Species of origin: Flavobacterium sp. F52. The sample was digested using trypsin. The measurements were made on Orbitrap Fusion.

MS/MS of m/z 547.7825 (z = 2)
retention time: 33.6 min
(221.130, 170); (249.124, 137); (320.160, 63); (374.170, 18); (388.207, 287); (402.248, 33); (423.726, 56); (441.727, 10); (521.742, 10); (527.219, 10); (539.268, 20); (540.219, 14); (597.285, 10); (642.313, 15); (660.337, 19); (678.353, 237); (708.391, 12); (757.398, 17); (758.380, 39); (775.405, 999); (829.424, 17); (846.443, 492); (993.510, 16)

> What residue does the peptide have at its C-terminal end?
Residue: arginine (R).

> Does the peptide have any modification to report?
Nope.

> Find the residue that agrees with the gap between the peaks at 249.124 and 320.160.
Spacing 71.036 -> alanine (A), residue mass 71.037.

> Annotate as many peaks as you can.
y3 +LNR at 402.248 | y5 +EF at 678.353 | y6 +P at 775.405 | y6^2+ at 388.207 | y7 +A at 846.443 | y7^2+ at 423.726 | y8 +F at 993.510 | b2 +TF at 249.124 | b3 +A at 320.160 | y5-18 at 660.337 | y6-18 at 757.398 | y6-17 at 758.380 | y7-17 at 829.424 | a2 at 221.130 | precursor-17^2+ at 539.268 | internal-PEF at 374.170

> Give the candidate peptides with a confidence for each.
TFAPEFLNR
ID confidence: secure
Close rivals: none found

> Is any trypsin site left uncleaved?
Missed sites: 0.

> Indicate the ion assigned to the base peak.
The ion y6 gives the peak at m/z 775.405; it corresponds to the last 6 residues (PEFLNR), charge 1+.

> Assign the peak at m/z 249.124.
The peak at m/z 249.124 comes from b2, that is, the first 2 residues (TF), charge 1+.

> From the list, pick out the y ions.
y3, y5, y6, y7 and y8.